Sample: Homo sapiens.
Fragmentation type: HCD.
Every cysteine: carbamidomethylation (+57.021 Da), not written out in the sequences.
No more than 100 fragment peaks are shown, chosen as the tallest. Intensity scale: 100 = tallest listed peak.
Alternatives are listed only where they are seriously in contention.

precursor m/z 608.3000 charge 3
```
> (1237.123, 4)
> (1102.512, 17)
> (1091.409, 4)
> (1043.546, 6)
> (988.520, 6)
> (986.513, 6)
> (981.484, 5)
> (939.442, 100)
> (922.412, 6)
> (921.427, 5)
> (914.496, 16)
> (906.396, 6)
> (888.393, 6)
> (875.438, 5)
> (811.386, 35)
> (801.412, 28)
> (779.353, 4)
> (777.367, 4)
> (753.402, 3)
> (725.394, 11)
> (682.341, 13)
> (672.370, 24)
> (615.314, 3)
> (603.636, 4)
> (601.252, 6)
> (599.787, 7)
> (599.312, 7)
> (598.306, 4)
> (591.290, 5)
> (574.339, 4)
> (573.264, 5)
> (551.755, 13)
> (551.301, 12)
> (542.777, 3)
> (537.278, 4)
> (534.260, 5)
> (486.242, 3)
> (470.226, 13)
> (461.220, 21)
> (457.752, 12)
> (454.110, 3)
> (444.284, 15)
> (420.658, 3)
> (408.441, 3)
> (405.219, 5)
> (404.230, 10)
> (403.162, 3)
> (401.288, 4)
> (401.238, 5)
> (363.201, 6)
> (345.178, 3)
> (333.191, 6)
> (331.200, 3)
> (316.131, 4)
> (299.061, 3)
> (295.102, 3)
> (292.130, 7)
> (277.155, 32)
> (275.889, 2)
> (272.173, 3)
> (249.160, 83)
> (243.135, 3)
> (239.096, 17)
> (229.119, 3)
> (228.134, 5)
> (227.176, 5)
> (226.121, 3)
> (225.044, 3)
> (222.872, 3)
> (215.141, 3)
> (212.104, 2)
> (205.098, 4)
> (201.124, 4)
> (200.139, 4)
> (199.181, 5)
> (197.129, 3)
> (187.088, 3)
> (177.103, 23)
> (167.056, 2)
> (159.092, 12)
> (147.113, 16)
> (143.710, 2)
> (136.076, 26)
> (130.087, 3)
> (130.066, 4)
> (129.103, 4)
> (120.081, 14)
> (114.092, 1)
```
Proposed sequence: CRYKLYQEMFAWK
How sure: 0.99
Modified residues: only the fixed ones
Monoisotopic mass: 1821.8695 Da
Bond coverage: 8 of 12
Protein: Cytoplasmic dynein 1 heavy chain 1 (DYNC1H1, Q14204)
Neutral mass: 1821.878 Da
Ion assignments: [(147.113, "y1 +K"), (333.191, "y2 +W"), (404.230, "y3 +A"), (551.301, "y4 +F"), (682.341, "y5 +M"), (811.386, "y6 +E"), (939.442, "y7 +Q"), (470.226, "y7++"), (1102.512, "y8 +Y"), (551.755, "y8++"), (129.103, "y1-H2O"), (130.087, "y1-NH3"), (921.427, "y7-H2O"), (922.412, "y7-NH3"), (461.220, "y7-H2O++"), (599.787, "y9-NH3++"), (534.260, "internal-LYQE"), (120.081, "imm(F)"), (136.076, "imm(Y)"), (159.092, "imm(W)")]